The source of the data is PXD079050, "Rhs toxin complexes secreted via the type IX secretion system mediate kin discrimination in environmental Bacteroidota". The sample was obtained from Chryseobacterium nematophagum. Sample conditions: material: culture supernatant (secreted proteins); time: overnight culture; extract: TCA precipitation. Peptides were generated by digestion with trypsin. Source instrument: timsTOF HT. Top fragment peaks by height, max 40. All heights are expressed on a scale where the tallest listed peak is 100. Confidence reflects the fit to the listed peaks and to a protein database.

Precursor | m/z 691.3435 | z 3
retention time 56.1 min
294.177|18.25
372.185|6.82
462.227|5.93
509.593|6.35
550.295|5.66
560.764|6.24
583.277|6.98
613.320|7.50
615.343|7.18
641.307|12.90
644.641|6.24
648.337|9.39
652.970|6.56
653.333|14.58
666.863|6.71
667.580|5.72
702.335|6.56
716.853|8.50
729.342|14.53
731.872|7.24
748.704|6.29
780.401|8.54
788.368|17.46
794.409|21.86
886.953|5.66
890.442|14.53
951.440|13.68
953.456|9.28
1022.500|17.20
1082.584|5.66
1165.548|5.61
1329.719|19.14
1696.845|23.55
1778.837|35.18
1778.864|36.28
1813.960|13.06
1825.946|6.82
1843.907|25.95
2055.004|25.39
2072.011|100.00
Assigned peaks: 294.177: y_2 | 583.277: b_9++ | 641.307: b_5 | 648.337: y_5-NH3 | 780.401: y_12++ | 788.368: b_6 | 794.409: y_6 | 951.440: b_7 | 1022.500: y_8 | 1165.548: b_9 | 1696.845: y_13 | 1778.837: b_14 | 1843.907: y_14 | 2072.011: precursor
Ranked matches:
1. DLFHQFYVDLEQKDFK	firm
Formula: C98H138N22O28
Theoretical neutral mass: 2071.0051 Da
Mass error: +1.7 ppm
Explained intensity: 54%
Cleavages seen: 10 of 15
Organism: Chryseobacterium nematophagum
Observed mass: 2071.009 Da